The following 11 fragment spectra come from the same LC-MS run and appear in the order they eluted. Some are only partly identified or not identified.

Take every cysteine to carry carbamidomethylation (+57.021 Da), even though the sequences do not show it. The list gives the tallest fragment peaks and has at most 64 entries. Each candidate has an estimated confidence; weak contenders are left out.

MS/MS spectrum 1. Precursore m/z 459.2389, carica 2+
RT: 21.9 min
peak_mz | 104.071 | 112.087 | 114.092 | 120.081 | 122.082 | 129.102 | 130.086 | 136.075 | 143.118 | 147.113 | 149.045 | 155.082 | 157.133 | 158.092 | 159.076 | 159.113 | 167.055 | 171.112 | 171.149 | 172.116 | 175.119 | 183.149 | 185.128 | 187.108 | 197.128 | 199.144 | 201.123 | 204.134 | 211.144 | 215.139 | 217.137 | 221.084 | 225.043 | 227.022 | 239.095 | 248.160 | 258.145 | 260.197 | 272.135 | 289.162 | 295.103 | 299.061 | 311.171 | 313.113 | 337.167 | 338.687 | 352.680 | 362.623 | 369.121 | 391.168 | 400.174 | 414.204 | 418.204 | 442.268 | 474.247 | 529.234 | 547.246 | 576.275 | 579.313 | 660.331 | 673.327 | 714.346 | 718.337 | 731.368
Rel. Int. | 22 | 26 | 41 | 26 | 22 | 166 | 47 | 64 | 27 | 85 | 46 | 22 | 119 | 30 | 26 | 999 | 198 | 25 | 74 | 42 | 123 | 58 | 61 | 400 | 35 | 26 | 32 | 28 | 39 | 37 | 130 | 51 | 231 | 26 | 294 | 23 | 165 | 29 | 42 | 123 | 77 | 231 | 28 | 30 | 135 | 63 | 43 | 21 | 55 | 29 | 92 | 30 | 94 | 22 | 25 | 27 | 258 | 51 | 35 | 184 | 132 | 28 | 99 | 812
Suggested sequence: SVALEENR (95%)
Molecular formula: C37H64N12O15
Intensity explained: 53%
Precursor neutral mass: 916.463 Da
Matched peaks: 112.087 [Imm-R-NH3], 143.118 [int VA-CO], 157.133 [int AL-CO], 158.092 [y1-NH3], 159.113 [a2], 171.112 [int VA], 175.119 [y1], 185.128 [int AL], 187.108 [b2], 258.145 [b3], 272.135 [y2-NH3], 289.162 [y2], 418.204 [y3], 529.234 [y4-H2O], 547.246 [y4], 660.331 [y5], 714.346 [y6-NH3], 731.368 [y6]

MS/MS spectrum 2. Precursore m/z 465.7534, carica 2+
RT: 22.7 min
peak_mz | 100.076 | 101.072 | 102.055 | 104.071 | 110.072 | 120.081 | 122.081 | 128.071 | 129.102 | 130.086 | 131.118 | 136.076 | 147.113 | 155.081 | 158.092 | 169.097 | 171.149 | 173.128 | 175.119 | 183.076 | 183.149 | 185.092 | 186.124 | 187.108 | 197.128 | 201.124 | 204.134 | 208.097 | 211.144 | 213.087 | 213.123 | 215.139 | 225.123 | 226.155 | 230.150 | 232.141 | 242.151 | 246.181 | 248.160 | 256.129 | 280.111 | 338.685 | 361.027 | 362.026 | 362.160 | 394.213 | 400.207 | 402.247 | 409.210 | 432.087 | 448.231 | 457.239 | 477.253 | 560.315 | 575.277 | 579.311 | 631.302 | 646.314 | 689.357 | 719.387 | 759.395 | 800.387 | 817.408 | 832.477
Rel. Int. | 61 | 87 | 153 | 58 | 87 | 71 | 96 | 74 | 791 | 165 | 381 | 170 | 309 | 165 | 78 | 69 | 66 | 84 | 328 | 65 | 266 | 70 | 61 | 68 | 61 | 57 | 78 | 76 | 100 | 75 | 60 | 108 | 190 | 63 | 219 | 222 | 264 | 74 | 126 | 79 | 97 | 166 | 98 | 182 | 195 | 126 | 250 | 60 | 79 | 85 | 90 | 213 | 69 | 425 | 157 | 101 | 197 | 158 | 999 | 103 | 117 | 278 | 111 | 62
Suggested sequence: LQEEQKR (65%); LQEGTNIR (20%); other (15%)
The fragments do not clearly separate these candidates.
Precursor neutral mass: 929.492 Da
Matched peaks (best match): 101.072 [Imm-Q], 102.055 [Imm-E], 158.092 [y1-NH3], 175.119 [y1], 225.123 [b2-NH3], 242.151 [b2], 400.207 [y6-H2O++], 409.210 [y6++], 457.239 [precursor-NH3++], 560.315 [y4], 689.357 [y5], 800.387 [y6-NH3], 817.408 [y6]

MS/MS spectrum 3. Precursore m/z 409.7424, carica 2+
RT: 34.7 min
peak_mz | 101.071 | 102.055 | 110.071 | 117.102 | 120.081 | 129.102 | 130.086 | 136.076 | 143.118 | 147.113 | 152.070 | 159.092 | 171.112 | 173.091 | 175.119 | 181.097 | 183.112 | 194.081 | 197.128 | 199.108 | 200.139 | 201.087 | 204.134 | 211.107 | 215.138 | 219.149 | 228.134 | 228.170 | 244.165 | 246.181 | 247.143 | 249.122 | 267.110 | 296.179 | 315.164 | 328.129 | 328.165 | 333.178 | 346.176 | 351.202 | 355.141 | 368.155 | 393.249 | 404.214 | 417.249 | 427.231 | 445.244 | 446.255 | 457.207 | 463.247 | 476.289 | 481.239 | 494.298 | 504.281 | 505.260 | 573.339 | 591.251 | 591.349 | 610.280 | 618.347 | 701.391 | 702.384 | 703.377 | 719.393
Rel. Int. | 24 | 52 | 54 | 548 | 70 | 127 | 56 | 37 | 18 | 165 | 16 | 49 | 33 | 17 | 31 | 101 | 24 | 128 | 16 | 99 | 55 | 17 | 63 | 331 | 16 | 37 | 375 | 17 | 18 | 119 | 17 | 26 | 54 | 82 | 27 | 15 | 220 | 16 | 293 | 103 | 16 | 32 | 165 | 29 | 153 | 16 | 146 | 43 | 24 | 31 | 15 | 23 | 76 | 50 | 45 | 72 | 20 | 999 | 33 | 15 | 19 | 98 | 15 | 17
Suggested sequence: VQPTFVK (95%)
Molecular formula: C39H63N9O10
Intensity explained: 69%
Precursor neutral mass: 817.470 Da
Matched peaks: 101.071 [Imm-Q], 120.081 [Imm-F], 129.102 [y1-H2O], 130.086 [y1-NH3], 147.113 [y1], 171.112 [int PT-CO], 181.097 [int PT-H2O], 199.108 [int PT], 200.139 [a2], 211.107 [b2-NH3], 219.149 [int FV-CO], 228.134 [b2], 228.170 [y2-H2O], 246.181 [y2], 247.143 [int FV], 249.122 [int TF], 296.179 [y5++], 328.165 [int PTF-H2O], 346.176 [int PTF], 351.202 [y6-H2O++], 393.249 [y3], 445.244 [int PTFV], 476.289 [y4-H2O], 494.298 [y4], 573.339 [y5-H2O], 591.349 [y5], 701.391 [y6-H2O], 702.384 [y6-NH3]

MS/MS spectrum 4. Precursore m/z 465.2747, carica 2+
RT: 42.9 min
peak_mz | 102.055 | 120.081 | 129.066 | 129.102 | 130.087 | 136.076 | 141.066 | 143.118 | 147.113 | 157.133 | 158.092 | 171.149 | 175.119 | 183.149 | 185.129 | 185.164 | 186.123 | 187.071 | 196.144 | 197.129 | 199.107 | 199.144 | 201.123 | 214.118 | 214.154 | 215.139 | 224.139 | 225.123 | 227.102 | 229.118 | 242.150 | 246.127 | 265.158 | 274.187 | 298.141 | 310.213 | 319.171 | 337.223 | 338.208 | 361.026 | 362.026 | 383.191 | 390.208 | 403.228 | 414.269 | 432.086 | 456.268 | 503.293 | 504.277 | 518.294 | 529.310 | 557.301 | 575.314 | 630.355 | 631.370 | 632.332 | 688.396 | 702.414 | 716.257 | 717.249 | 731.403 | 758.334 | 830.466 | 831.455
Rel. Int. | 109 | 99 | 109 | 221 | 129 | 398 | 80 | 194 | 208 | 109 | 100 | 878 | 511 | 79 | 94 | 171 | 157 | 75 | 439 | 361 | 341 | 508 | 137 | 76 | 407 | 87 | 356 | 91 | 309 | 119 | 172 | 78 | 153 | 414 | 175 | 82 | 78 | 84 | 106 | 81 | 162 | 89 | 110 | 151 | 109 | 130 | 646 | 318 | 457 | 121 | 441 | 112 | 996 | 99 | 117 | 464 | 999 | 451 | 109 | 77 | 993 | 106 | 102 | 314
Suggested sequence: QLIATEVR (98%)
Molecular formula: C40H72N12O13
Intensity explained: 36%
Precursor neutral mass: 928.535 Da
Matched peaks: 102.055 [Imm-E], 158.092 [y1-NH3], 175.119 [y1], 214.154 [a2], 224.139 [b2-H2O], 225.123 [b2-NH3], 242.150 [b2], 274.187 [y2], 337.223 [b3-H2O], 338.208 [b3-NH3], 403.228 [y3], 456.268 [precursor-H2O++], 504.277 [y4], 557.301 [y5-H2O], 575.314 [y5], 688.396 [y6]

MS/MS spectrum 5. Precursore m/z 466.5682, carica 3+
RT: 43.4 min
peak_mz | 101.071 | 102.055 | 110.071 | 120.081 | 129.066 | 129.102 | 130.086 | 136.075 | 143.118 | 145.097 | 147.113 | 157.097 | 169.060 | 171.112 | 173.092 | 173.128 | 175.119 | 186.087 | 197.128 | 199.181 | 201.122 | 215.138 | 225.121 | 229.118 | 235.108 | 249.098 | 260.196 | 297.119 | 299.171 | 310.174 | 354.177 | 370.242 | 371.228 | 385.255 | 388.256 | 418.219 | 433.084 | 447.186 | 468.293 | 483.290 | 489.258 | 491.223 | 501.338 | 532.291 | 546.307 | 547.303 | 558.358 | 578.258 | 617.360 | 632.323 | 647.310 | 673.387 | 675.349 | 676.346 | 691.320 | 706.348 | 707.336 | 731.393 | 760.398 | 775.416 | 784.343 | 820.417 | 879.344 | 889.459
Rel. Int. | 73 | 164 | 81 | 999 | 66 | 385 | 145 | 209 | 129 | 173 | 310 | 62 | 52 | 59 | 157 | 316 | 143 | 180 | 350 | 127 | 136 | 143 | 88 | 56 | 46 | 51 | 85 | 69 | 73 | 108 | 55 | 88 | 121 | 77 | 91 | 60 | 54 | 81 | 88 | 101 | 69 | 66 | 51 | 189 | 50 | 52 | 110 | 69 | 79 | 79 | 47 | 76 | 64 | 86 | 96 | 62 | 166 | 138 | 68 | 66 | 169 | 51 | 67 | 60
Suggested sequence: ELEHSEDGLQLK (99%)
Molecular formula: C59H96N16O23
Intensity explained: 30%
Precursor neutral mass: 1396.683 Da
Matched peaks: 101.071 [Imm-Q], 102.055 [a1], 110.071 [Imm-H], 129.102 [y1-H2O], 130.086 [y1-NH3], 147.113 [y1], 215.138 [a2], 225.121 [b2-H2O], 260.196 [y2], 299.171 [int GLQ], 370.242 [y3-H2O], 371.228 [y3-NH3], 388.256 [y3], 491.223 [b4-H2O], 501.338 [y4], 558.358 [y5], 578.258 [b5-H2O], 673.387 [y6], 879.344 [b8-H2O], 889.459 [y8]

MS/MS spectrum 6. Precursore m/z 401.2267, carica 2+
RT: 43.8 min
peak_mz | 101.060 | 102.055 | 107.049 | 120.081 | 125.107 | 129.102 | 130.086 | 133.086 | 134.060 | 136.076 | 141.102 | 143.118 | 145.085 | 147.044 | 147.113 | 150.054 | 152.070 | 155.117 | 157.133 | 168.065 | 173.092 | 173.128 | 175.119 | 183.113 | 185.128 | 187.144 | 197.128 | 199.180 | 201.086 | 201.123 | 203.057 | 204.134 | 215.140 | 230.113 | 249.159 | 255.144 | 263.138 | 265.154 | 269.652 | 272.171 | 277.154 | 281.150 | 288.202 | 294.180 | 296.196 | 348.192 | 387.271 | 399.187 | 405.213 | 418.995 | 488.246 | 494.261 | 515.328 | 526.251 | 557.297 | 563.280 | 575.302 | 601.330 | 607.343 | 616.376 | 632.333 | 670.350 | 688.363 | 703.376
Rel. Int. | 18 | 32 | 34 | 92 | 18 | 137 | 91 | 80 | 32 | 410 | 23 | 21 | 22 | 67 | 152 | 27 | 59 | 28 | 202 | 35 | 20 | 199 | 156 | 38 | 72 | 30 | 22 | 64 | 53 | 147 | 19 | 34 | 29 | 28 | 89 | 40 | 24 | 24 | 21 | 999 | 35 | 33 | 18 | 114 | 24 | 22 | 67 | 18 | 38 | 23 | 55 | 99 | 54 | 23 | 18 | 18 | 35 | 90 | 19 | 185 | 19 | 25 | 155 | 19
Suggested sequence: LSLTDPR (85%); other (15%)
Molecular formula: C34H60N10O12
Intensity explained: 39%
Precursor neutral mass: 800.439 Da
Matched peaks: 173.128 [a2], 175.119 [y1], 183.113 [b2-H2O], 201.123 [b2], 255.144 [y2-NH3], 272.171 [y2], 296.196 [b3-H2O], 488.246 [y4], 601.330 [y5], 670.350 [y6-H2O], 688.363 [y6]

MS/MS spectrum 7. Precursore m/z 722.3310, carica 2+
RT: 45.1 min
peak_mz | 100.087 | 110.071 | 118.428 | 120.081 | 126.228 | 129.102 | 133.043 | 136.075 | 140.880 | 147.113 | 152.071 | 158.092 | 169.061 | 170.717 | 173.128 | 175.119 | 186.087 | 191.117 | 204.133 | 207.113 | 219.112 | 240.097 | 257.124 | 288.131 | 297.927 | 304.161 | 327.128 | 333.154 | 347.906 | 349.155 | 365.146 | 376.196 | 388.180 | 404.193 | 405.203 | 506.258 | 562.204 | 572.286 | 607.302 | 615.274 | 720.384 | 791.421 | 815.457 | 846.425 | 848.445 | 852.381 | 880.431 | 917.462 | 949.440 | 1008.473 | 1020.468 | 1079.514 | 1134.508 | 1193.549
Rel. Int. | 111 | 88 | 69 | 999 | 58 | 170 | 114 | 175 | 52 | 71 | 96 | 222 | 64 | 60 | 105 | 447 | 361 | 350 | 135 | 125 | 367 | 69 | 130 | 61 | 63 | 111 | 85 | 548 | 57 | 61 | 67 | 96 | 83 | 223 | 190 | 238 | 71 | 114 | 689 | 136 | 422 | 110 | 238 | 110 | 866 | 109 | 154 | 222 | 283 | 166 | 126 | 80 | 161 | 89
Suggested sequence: no peptide assigned
Precursor neutral mass: 1442.647 Da

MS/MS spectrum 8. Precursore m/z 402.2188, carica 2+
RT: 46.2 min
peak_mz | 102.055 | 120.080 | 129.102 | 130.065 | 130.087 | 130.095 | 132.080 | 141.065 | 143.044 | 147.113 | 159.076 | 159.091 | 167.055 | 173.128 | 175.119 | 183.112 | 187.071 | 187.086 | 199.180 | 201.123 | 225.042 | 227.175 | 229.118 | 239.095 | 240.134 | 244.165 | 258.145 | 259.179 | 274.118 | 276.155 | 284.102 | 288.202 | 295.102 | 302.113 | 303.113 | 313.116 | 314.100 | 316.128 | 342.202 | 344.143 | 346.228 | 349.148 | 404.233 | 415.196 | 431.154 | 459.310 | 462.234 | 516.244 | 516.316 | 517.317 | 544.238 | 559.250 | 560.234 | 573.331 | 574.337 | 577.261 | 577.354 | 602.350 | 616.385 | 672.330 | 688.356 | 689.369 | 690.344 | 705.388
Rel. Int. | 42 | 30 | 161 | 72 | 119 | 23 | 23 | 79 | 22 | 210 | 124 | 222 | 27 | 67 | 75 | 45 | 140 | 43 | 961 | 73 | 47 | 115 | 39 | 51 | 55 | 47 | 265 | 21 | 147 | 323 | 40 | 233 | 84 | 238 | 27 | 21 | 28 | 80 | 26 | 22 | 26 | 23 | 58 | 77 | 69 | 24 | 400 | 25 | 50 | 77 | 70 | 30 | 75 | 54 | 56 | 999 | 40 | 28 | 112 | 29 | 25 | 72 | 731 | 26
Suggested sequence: IIDDTAR (35%); other (65%)
Precursor neutral mass: 802.423 Da
Matched peaks: 175.119 [y1], 199.180 [a2], 201.123 [int ID-CO], 227.175 [b2], 229.118 [int ID], 342.202 [b3], 344.143 [int IDD], 462.234 [y4], 559.250 [y5-H2O], 560.234 [y5-NH3], 577.261 [y5], 672.330 [y6-H2O], 690.344 [y6]

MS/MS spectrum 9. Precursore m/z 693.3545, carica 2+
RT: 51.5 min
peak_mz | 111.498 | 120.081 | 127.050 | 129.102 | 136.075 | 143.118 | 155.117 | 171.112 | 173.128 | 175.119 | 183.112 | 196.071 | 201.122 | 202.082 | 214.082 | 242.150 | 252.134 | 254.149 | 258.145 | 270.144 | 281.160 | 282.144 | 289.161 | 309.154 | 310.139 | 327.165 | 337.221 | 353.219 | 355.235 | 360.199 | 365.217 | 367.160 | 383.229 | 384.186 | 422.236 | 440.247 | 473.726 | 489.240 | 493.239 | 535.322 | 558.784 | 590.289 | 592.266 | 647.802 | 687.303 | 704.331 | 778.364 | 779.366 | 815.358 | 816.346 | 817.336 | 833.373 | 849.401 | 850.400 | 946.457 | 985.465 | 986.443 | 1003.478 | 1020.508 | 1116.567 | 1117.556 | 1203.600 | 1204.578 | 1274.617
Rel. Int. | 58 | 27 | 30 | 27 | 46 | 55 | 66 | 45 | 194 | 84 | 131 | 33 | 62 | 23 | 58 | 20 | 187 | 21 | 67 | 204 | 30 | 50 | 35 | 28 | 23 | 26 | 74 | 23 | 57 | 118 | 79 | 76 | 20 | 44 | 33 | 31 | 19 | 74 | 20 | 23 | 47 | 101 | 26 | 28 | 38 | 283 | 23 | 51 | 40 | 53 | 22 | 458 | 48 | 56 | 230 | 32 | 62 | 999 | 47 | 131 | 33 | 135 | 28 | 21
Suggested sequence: unidentified
Precursor neutral mass: 1384.694 Da

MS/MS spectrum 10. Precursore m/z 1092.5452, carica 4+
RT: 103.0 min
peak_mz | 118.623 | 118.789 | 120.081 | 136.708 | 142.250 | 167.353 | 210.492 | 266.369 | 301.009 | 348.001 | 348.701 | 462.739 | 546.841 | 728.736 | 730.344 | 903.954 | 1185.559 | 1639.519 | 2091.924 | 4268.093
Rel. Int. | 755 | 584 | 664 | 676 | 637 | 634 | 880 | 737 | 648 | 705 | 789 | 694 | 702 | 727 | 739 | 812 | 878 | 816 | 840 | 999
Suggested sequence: not identified
Precursor neutral mass: 4366.152 Da

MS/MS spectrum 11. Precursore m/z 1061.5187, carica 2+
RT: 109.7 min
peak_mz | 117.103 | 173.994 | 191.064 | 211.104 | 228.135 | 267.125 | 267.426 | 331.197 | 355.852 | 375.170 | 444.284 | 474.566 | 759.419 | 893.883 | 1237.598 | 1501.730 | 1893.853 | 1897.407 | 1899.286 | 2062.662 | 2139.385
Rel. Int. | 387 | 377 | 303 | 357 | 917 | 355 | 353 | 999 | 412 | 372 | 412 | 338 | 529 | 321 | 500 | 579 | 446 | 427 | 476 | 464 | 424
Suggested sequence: unassigned
Precursor neutral mass: 2121.023 Da

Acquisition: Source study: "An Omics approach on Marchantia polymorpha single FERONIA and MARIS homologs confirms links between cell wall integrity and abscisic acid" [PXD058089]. Taxonomy: Marchantia polymorpha. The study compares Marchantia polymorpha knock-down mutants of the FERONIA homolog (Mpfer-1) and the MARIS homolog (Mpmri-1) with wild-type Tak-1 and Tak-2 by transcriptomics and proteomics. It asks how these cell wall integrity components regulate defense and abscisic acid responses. The sample: run type: fraction series; material: thallus with rhizoids; pooled conditions: Tak-1, Tak-2, Mpfer-1, Mpmri-1; extract: strong cation exchange fractionation; fraction: SCX fraction 6. Peptides were generated by digestion with trypsin. Setup: Q Exactive Plus, HCD.